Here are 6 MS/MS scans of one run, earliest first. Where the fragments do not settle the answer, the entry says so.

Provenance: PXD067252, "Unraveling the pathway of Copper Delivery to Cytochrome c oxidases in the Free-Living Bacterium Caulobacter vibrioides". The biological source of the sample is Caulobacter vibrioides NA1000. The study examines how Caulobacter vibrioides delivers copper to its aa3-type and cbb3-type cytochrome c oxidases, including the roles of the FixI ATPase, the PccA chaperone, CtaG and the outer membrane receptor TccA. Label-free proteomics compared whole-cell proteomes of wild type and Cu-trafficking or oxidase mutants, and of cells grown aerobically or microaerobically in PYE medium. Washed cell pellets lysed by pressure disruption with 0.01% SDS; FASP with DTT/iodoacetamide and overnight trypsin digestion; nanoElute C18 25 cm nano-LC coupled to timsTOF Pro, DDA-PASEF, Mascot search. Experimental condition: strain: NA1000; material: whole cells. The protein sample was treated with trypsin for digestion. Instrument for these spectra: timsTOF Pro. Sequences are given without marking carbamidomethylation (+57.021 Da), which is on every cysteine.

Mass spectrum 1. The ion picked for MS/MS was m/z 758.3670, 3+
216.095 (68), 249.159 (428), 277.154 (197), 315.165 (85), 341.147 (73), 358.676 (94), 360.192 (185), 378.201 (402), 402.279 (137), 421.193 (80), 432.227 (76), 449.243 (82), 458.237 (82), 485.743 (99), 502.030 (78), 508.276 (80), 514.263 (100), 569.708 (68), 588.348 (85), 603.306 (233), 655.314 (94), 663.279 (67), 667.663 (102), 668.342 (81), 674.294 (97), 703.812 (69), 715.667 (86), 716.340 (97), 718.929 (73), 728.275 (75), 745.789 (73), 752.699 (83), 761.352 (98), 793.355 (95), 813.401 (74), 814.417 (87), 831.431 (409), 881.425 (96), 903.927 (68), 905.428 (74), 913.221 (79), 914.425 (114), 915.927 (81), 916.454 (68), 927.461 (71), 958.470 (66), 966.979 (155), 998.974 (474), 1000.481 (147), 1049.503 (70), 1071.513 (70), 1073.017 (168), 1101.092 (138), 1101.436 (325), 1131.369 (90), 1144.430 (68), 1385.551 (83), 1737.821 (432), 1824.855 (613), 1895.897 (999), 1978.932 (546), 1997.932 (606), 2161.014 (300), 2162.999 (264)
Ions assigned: 249.159 (a2), 277.154 (b2), 315.165 (int(NTV)), 360.192 (b3-18), 378.201 (b3), 402.279 (y3), 449.243 (b4), 458.237 (y8-17^2+), 588.348 (y5), 603.306 (y10^2+), 703.812 (y12-17^2+), 752.699 (prec-17^3+), 814.417 (y7-17), 831.431 (y7), 903.927 (y16-18^2+), 966.979 (y18-64^2+), 998.974 (y18^2+), 1071.513 (y19-18^2+), 1737.821 (y15), 1824.855 (y16), 1895.897 (y17), 1978.932 (y18-18)
First choice: IYTASNTVM(ox)ASWTENGEVKR
Chance of being right: 90%
Elemental formula: C97H153N27O34S; Cleavages seen: 8 of 19; Organism: Caulobacter vibrioides; Neutral mass: 2272.079 Da; Order taken from the database: I1-Y2, N6-A10, S11-T13, E14-N15, G16-E17, V18-R20

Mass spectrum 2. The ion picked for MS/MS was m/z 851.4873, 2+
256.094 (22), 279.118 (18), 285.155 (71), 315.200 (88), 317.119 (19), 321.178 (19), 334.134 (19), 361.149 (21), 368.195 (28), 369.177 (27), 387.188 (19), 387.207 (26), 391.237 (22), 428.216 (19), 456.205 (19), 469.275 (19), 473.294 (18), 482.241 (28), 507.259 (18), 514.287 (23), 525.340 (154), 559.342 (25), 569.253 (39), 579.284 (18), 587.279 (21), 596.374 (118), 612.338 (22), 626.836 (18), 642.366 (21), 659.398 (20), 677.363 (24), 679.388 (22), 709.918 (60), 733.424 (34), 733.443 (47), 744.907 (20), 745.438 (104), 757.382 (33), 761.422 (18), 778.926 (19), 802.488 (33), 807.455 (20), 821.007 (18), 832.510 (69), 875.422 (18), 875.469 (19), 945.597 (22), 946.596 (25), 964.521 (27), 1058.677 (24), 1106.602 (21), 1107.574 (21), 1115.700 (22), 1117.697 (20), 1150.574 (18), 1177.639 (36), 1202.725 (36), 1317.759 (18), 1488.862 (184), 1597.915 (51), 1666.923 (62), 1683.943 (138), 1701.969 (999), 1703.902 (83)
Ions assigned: 285.155 (b3), 315.200 (y3), 368.195 (b4-18), 369.177 (b4-17), 473.294 (y9^2+), 482.241 (b5-18), 525.340 (y5), 587.279 (b6), 596.374 (y6), 733.443 (y7), 757.382 (b8), 832.510 (y8), 945.597 (y9), 946.596 (y9 isotope), 1058.677 (y10), 1106.602 (b11), 1115.700 (y11), 1177.639 (b12), 1202.725 (y12), 1488.862 (y15), 1701.969 (prec)
First choice: NVATNSGLIVHAPLPAK
Chance of being right: 99%
Elemental formula: C76H128N22O22; Cleavages seen: 11 of 16; Organism: Caulobacter vibrioides; Neutral mass: 1700.960 Da; Order taken from the database: N1-V2, T4-N5, P13-L14, P15-K17

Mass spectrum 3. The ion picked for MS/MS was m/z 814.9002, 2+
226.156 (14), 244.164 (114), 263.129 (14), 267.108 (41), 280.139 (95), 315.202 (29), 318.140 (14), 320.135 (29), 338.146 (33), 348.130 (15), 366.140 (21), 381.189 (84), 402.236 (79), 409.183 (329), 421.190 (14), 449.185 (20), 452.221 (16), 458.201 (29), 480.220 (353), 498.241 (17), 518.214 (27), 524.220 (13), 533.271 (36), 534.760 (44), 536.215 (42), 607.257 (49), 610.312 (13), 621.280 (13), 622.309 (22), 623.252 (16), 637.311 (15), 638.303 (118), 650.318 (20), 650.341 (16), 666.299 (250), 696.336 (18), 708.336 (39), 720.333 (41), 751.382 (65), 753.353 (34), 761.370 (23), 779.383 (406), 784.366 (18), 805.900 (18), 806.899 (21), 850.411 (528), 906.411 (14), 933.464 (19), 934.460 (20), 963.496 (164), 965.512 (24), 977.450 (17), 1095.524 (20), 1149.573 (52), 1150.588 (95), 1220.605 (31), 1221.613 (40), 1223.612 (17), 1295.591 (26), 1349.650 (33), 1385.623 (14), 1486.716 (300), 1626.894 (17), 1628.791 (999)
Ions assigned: 226.156 (y2-18), 244.164 (y2), 267.108 (int(HE)), 280.139 (b3), 315.202 (y3), 320.135 (int(AHE-18)), 338.146 (int(AHE)), 381.189 (b7-18^2+), 402.236 (y4), 409.183 (b4), 449.185 (int(PGYM)), 452.221 (a5), 480.220 (b5), 533.271 (y5), 536.215 (int(PGYMS)), 607.257 (int(PGYMSA)), 638.303 (a6), 666.299 (b6), 696.336 (y6), 751.382 (a7), 753.353 (y7), 761.370 (b7-18), 779.383 (b7), 805.900 (prec-18^2+), 850.411 (y8), 933.464 (b9), 934.460 (b9 isotope), 963.496 (y9), 1149.573 (y10), 1220.605 (y11), 1221.613 (y11 isotope), 1349.650 (y12), 1385.623 (b13), 1486.716 (y13), 1628.791 (prec)
First choice: AAHEAWLPGYMSAPK
Chance of being right: 99%
Elemental formula: C75H109N19O20S; Cleavages seen: 12 of 14; Organism: Caulobacter vibrioides; Neutral mass: 1627.786 Da; Order taken from the database: P14-K15

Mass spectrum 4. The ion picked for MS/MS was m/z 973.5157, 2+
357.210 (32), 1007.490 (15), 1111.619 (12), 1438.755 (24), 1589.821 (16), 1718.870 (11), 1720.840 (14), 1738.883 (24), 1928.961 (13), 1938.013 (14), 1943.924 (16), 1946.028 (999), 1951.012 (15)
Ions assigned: 357.210 (b3), 1007.490 (y8), 1589.821 (y14), 1718.870 (y15), 1946.028 (prec)
First choice: VKEPVSSVLEMTEIQTR
Chance of being right: 60%
Neutral mass: 1945.017 Da

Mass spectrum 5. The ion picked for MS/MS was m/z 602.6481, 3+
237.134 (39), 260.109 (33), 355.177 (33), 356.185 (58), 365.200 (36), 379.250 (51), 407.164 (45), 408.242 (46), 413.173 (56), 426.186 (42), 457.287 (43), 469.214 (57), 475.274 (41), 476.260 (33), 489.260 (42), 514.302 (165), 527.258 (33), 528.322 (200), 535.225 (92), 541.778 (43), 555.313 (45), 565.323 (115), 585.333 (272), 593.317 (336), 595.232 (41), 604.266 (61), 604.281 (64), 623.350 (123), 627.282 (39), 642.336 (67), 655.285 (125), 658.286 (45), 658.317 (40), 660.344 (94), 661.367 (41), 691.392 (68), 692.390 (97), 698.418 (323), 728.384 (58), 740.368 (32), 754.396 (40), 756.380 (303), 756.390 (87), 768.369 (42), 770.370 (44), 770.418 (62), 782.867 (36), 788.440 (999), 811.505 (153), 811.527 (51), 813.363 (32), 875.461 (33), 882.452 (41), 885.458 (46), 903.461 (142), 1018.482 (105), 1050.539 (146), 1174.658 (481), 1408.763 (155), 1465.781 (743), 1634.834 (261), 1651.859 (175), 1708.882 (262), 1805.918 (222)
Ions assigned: 237.134 (b2), 457.287 (y4), 528.322 (y5), 565.323 (a5), 593.317 (b5), 642.336 (int(PYARPG)), 691.392 (y6), 728.384 (a6), 756.380 (b6), 788.440 (y7), 903.461 (b7), 1018.482 (b8), 1050.539 (y9), 1805.918 (prec)
First choice: HVGLWYFDPYARPGK
Chance of being right: 90%
Elemental formula: C88H120N22O20; Cleavages seen: 8 of 14; Organism: Caulobacter vibrioides; Neutral mass: 1804.922 Da; Order taken from the database: H1-V2, G3-W5, R12-K15
Another precursor seems to contribute: VGWGYAPEHIIAPIER (3+), giving 585.333 (y5), 698.418 (y6), 811.505 (y7), 1174.658 (y10), 1408.763 (y12), 1465.781 (y13), 1651.859 (y14), 1708.882 (y15)

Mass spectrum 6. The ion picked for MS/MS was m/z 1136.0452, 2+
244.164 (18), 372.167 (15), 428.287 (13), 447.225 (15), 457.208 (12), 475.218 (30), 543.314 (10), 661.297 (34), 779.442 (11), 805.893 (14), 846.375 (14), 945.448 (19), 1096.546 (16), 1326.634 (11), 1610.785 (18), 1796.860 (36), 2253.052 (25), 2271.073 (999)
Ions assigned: 244.164 (y2), 428.287 (y4), 447.225 (a4), 457.208 (b4-18), 475.218 (b4), 543.314 (y5), 661.297 (b5), 779.442 (y7), 805.893 (y15^2+), 846.375 (b7), 945.448 (b8), 1096.546 (y10), 1326.634 (y12), 1610.785 (y15), 1796.860 (y16), 2271.073 (prec)
First choice: (pyro)-QYTVWGQVTEGMEHVDALPK
Chance of being right: 90%
Elemental formula: C102H151N25O32S; Cleavages seen: 9 of 19; Organism: Caulobacter vibrioides; Neutral mass: 2270.076 Da; Order taken from the database: Q1-V4, G6-Q7, T9-E10, G11-E13, H14-V15, A17-L18, P19-K20